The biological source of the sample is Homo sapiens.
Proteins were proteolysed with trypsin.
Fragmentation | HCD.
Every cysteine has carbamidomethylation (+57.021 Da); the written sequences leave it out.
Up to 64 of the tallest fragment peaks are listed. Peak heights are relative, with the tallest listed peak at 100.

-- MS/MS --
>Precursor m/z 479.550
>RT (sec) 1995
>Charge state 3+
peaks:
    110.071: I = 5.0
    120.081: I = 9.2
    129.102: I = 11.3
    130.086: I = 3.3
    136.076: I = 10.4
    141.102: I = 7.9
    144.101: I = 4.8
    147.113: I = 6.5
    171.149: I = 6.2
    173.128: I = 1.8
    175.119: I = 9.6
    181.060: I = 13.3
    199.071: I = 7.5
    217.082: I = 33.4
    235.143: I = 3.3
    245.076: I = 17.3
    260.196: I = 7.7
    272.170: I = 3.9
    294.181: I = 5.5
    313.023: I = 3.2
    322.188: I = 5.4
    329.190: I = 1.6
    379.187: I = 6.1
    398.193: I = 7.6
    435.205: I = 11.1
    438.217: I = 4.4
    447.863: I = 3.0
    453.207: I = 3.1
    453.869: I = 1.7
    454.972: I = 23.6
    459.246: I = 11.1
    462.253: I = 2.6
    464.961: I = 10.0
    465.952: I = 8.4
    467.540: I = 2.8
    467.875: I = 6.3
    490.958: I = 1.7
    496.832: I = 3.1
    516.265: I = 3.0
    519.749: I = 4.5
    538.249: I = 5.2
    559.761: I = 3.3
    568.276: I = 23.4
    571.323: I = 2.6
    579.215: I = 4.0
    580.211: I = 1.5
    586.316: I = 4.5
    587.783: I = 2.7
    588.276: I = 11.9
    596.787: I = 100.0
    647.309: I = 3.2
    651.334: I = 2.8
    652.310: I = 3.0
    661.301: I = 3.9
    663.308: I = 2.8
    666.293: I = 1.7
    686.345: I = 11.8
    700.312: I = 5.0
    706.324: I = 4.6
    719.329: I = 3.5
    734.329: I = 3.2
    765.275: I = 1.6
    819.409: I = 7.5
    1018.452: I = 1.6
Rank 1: DEGPYRMEHFR, 99%
Bonds covered: 8 of 10; Protein's organism: Homo sapiens
Ions assigned:
- 110.071: immonium H
- 120.081: immonium F
- 136.076: immonium Y
- 175.119: y1
- 217.082: a2
- 245.076: b2
- 322.188: y2
- 379.187: y8(3+)
- 398.193: y9(3+)
- 438.217: y6(2+)
- 459.246: y3
- 519.749: y7(2+)
- 559.761: y8-NH3(2+)
- 568.276: y8(2+)
- 587.783: y9-H2O(2+)
- 588.276: y9-NH3(2+)
- 596.787: y9(2+)
- 719.329: y5